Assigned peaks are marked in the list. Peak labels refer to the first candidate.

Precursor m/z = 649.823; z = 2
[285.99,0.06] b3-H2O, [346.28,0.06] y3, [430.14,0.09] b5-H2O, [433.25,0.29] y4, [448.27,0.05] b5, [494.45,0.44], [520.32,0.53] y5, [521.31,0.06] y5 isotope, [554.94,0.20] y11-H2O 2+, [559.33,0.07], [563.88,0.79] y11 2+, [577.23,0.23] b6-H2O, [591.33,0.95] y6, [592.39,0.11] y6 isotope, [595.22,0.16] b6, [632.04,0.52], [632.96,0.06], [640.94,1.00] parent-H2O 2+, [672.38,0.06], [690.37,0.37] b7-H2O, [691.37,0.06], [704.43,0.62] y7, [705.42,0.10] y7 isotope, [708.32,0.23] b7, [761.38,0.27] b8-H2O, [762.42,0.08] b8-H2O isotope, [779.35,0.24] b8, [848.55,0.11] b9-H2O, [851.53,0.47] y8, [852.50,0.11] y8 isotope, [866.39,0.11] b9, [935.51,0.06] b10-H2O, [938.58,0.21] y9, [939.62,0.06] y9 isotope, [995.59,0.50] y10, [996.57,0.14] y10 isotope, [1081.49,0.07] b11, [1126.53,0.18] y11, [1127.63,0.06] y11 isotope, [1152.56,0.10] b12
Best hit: ATMGSFIASSQAK
Reliability: 99%
Mods: none; Chemical formula: C55H91N15O19S; Calculated mass: 1297.6336 Da; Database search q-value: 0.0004; Order not shown by the fragments: A1-T2

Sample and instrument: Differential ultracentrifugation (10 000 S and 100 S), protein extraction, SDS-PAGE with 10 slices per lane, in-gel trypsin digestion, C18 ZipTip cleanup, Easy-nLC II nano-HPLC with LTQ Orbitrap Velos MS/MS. Recorded for this sample: run type: fraction series; organism: Methanosaeta and Candidatus Velamenicoccus archaeovorus (enrichment culture); material: cells; medium: methanogenic medium with limonene as carbon source; fraction: gel slice 10. The protease here was trypsin. Acquired on LTQ Orbitrap Velos with CID. Fragment tolerance: 0.5 m/z.